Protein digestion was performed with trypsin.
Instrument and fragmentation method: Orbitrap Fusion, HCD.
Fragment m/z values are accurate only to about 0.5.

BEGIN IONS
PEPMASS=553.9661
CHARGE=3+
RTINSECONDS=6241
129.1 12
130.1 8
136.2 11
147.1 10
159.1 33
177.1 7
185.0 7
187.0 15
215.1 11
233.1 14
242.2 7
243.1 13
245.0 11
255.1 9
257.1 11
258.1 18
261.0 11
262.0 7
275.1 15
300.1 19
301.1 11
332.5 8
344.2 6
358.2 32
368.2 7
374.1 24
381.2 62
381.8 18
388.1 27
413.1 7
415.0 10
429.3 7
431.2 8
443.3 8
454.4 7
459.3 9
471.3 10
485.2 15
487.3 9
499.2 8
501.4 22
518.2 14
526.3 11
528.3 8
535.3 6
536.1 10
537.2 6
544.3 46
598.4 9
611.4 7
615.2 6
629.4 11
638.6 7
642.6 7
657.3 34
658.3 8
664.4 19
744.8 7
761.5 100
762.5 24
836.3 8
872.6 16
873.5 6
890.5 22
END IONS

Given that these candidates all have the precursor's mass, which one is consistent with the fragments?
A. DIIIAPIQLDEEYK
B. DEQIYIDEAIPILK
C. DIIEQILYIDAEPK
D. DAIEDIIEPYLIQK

Choose D, DAIEDIIEPYLIQK. Matched b and y ions by option: 2 for A, 5 for B, 3 for C and 14 for D.

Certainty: confident, 99%
Matched peaks:
- y1-H2O, 129.1
- immonium Y, 136.2
- y1, 147.1
- a2, 159.1
- b2, 187.0
- y2-H2O, 257.1
- y2-NH3, 258.1
- y2, 275.1
- b3, 300.1
- y6(2+), 381.2
- y3, 388.1
- b4, 429.3
- b9(2+), 499.2
- y4, 501.4
- b5-H2O, 526.3
- b5, 544.3
- b6, 657.3
- b6 M+1, 658.3
- y5, 664.4
- y6, 761.5
- y6 M+1, 762.5
- y7, 890.5